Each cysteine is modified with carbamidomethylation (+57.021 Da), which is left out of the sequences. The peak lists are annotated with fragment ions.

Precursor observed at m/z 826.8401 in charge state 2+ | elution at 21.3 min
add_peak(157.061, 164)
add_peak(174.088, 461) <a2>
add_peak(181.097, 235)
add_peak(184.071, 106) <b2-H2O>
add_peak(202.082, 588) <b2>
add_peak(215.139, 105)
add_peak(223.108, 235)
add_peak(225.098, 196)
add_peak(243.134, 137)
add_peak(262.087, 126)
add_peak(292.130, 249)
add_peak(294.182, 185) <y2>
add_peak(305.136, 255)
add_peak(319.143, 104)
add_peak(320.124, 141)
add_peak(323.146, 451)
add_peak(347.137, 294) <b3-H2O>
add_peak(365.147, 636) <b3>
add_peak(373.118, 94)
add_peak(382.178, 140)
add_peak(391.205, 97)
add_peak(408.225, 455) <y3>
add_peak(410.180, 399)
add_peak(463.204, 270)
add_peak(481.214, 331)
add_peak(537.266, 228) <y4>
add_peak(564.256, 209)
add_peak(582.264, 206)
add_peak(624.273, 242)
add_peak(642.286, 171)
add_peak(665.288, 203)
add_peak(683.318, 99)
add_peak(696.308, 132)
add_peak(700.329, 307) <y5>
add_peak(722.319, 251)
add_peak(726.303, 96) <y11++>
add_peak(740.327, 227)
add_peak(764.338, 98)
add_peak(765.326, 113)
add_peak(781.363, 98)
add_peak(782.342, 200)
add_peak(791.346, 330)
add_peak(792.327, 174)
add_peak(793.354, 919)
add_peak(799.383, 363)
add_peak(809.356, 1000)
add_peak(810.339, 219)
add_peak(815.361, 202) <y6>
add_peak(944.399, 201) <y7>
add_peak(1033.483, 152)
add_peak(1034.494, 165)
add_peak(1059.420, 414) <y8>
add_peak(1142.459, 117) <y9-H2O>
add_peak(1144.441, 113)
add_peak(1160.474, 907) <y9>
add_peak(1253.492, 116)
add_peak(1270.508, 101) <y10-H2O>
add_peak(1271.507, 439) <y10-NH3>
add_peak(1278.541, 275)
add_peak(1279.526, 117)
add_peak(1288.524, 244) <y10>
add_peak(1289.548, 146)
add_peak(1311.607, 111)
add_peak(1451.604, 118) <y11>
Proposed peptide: NSYQTDEDYENFK
Estimated probability: 99%
PTMs: none
Chemical formula: C71H97N17O29
Error: +1.1 ppm
Share of listed intensity explained: 37%
Bonds covered: 10 of 12
Measured neutral mass: 1651.666 Da

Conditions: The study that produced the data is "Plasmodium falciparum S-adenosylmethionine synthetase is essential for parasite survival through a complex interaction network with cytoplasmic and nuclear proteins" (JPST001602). Sample details: organism: Plasmodium falciparum; strain: NF54; extract: streptavidin pull-down of biotinylated proteins; method: nanoLC-MS/MS Orbitrap Exploris 480 DDA positive mode. Protein digestion was performed with trypsin. Dissociation method: HCD.